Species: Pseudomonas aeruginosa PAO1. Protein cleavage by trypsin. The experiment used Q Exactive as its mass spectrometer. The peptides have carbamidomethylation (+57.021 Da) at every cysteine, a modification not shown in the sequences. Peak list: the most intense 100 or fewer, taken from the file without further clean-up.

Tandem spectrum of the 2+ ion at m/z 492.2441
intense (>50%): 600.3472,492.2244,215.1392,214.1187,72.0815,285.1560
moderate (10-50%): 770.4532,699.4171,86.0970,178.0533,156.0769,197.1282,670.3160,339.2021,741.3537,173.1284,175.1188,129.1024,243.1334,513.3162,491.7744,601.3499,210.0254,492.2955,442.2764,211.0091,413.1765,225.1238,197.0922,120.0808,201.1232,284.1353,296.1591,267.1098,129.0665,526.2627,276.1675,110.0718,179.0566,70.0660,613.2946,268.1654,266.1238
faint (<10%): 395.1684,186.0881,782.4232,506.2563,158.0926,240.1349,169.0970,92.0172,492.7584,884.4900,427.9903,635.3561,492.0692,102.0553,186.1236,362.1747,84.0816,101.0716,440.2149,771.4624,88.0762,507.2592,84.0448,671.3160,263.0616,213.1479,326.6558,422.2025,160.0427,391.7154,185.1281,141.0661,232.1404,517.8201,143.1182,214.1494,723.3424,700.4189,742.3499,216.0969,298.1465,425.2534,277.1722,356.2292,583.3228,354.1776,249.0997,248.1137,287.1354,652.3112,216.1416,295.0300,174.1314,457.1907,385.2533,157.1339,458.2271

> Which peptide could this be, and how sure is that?
ELAGSLEQH
Probability correct: 99%
Close rivals: none

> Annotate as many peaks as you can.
{"84.0448": "Imm-E-H2O", "86.0970": "Imm-L/I", "101.0716": "Imm-Q", "102.0553": "a1", "110.0718": "Imm-H", "156.0769": "y1", "215.1392": "a2", "216.0969": "int AGS", "216.1416": "a2+i", "225.1238": "b2-H2O", "243.1334": "b2", "266.1238": "y2-H2O", "267.1098": "y2-NH3", "284.1353": "y2", "296.1591": "b3-H2O", "298.1465": "y5-H2O(2+)", "326.6558": "y6-H2O(2+)", "362.1747": "y7-H2O(2+)", "395.1684": "y3-H2O", "413.1765": "y3", "440.2149": "b5-H2O", "458.2271": "b5", "526.2627": "y4", "613.2946": "y5", "652.3112": "y6-H2O", "670.3160": "y6", "671.3160": "y6+i", "723.3424": "y7-H2O", "741.3537": "y7"}
Further peaks fit a co-eluting peptide: VNAVSAGPIR, charge 2, m/z 492.29; its peaks: y1 175.1188, b2 214.1187, b3 285.1560, y3 385.2533, y4 442.2764, y5 513.3162, y6 600.3472, y7 699.4171, y8 770.4532, y9 884.4900